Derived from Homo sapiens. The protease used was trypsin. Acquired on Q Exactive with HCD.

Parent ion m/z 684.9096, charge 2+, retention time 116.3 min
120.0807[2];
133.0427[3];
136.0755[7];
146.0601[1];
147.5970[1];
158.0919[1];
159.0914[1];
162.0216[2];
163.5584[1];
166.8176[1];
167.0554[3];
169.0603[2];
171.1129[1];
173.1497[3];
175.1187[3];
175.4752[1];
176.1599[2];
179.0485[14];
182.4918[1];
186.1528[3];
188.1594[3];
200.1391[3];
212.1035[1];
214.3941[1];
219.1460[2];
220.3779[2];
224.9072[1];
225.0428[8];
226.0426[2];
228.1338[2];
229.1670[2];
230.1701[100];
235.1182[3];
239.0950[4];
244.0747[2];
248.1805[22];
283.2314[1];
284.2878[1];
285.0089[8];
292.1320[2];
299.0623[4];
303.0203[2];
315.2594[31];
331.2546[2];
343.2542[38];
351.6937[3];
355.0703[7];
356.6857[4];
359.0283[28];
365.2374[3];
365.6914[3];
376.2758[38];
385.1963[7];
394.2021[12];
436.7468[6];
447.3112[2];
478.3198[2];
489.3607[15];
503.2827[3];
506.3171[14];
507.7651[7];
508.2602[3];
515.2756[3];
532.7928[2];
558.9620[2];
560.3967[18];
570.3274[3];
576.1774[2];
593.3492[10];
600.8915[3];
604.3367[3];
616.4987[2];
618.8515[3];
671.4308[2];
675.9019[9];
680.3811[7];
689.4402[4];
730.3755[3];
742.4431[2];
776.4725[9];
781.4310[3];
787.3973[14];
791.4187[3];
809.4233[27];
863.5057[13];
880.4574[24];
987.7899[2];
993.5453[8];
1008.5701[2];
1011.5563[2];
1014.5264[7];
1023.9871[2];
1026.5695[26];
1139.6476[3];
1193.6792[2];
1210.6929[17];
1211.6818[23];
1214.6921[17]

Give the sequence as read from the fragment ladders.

Precursor m/z 684.9096 at 2+ works out to 1367.805 Da neutral mass.

y fragments, read from the C-terminus, starting with one water and one proton (19.018):
y1 376.2758: +357.2580 = K(+229.16)
y2 489.3607: +113.0849 = L/I
y3 560.3967: +71.0360 = A
y4 689.4402: +129.0435 = E
y5 776.4725: +87.0323 = S
y6 863.5057: +87.0332 = S
y7 1026.5695: +163.0638 = Y
Difference between MH+ and the last y ion: 342.24 = L/I with the terminal +229.16

b series, reading in from the N-terminus, initial value a proton (1.007):
b1 343.2542: +342.2469 = L/I with the terminal +229.16
b2 506.3171: +163.0629 = Y
b3 593.3492: +87.0321 = S
b4 680.3811: +87.0319 = S
b5 809.4233: +129.0422 = E
b6 880.4574: +71.0341 = A
b7 993.5453: +113.0879 = L/I
What is left from the last b ion to MH+ less water: 357.26 = K(+229.16)

The matched sequence, (tmt)-IYSSEAIK(tmt), has a theoretical mass of 1367.807 Da. The ladders do not distinguish L from I.

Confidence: high
Ions assigned:
m/z 230.1701: whole tag
m/z 343.2542: b1
m/z 376.2758: y1
m/z 315.2594: a1
m/z 809.4233: b5
m/z 1026.5695: y7
m/z 880.4574: b6
m/z 560.3967: y3
m/z 489.3607: y2
m/z 506.3171: b2
m/z 863.5057: y6
m/z 593.3492: b3
m/z 776.4725: y5
m/z 675.9019: parent-H2O++
m/z 993.5453: b7
m/z 136.0755: Imm-Y
m/z 680.3811: b4
m/z 689.4402: y4
m/z 781.4310: a5
m/z 791.4187: b5-H2O
m/z 478.3198: a2
m/z 671.4308: y4-H2O